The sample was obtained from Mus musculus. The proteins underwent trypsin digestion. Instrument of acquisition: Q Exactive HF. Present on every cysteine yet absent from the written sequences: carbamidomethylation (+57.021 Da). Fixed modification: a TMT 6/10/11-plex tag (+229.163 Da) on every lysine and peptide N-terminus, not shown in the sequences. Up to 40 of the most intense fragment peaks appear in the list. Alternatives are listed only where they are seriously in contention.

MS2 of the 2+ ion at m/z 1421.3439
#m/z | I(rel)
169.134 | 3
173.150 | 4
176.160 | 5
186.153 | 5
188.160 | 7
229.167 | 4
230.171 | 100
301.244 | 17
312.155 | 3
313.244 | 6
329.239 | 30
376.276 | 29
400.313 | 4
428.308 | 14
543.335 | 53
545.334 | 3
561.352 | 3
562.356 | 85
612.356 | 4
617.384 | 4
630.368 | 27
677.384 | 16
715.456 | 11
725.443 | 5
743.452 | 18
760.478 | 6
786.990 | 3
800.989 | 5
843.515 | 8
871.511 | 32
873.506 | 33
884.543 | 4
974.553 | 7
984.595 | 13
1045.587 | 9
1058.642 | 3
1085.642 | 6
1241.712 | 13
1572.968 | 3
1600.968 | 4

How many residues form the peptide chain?
20 residues.

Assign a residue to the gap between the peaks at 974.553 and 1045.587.
A difference of 71.034 is observed; it matches alanine (A), residue mass 71.037.

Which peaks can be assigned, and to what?
intact tag at 230.171, y2 at 562.356, b3 at 543.335, y5 at 873.506, b6 at 871.511, b1 at 329.239, y1 at 376.276, b4 at 630.368, b5 at 743.452, a1 at 301.244, y3 at 677.384, b2 at 428.308, y9 at 1241.712, b7 at 984.595, a5 at 715.456, y7 at 1045.587, a6 at 843.515, y6 at 974.553, b8 at 1085.642, b11^2 at 800.989, b5-18 at 725.443, int(TGTK) at 617.384, a2 at 400.313, b11 at 1600.968, b4-18 at 612.356, int(PVD) at 312.155, a11 at 1572.968, y2-17 at 545.334

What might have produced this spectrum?
VVDSLQLTGTKPVATPVDWK
Confidence in the match: almost certain, 99%

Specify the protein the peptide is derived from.
Peroxiredoxin-6 (Prdx6, O08709), residues 163 to 182.

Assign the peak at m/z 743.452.
The ion observed at m/z 743.452 is b5. It represents the first 5 residues (VVDSL), charge 1+.

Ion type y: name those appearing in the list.
y1, y2, y3, y5, y6, y7 and y9.

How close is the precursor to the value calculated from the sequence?
Compared with the calculated m/z (1421.3383), the error amounts to +4.0 ppm.